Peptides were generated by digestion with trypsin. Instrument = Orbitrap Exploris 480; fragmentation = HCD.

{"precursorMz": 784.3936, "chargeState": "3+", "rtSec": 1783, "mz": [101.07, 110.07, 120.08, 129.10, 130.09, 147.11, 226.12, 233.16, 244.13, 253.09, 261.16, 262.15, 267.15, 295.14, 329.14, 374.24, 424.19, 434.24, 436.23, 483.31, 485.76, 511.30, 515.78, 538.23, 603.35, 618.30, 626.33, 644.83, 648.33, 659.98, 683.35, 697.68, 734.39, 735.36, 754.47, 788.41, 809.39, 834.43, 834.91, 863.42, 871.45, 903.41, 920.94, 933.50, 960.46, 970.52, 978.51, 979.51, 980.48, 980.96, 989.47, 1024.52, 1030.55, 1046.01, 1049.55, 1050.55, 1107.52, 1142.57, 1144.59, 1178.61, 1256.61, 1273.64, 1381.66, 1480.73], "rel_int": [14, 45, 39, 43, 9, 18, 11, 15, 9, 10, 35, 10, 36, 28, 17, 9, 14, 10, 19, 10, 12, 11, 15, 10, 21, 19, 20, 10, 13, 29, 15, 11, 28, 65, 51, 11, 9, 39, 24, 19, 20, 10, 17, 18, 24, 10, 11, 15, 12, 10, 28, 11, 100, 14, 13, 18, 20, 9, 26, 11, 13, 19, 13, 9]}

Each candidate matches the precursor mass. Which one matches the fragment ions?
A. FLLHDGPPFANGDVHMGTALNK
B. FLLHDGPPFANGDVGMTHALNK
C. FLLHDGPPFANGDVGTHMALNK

It's A: FLLHDGPPFANGDVHMGTALNK.

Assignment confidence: 99%
Annotation: 110.07 (imm. H) | 120.08 (imm. F) | 129.10 (y(1)-H2O) | 130.09 (y(1)-NH3) | 147.11 (y(1)) | 233.16 (a(2)) | 244.13 (y(2)-NH3) | 253.09 (int. HD) | 261.16 (b(2)) | 374.24 (b(3)) | 436.23 (y(8)++) | 483.31 (a(4)) | 485.76 (y(9)++) | 511.30 (b(4)) | 603.35 (y(6)) | 626.33 (b(5)) | 659.98 (y(19)+++) | 683.35 (b(6)) | 697.68 (y(20)+++) | 734.39 (y(7)) | 809.39 (b(15)++) | 834.91 (y(16)++) | 863.42 (y(17)++) | 871.45 (y(8)) | 920.94 (y(18)++) | 970.52 (y(9)) | 980.96 (b(19)-NH3++) | 989.47 (b(19)++) | 1024.52 (b(9)) | 1046.01 (b(20)++) | 1142.57 (y(11)) | 1256.61 (y(12)) | 1381.66 (b(13)) | 1480.73 (b(14))
Apparently also in the isolation window: FFENPVVSSAVESR, 2+, precursor 784.39. Ions: 262.15 (y(2)) | 295.14 (b(2)) | 424.19 (b(3)) | 538.23 (b(4)) | 735.36 (y(7)) | 834.43 (y(8)) | 933.50 (y(9)) | 1030.55 (y(10)) | 1144.59 (y(11)) | 1273.64 (y(12))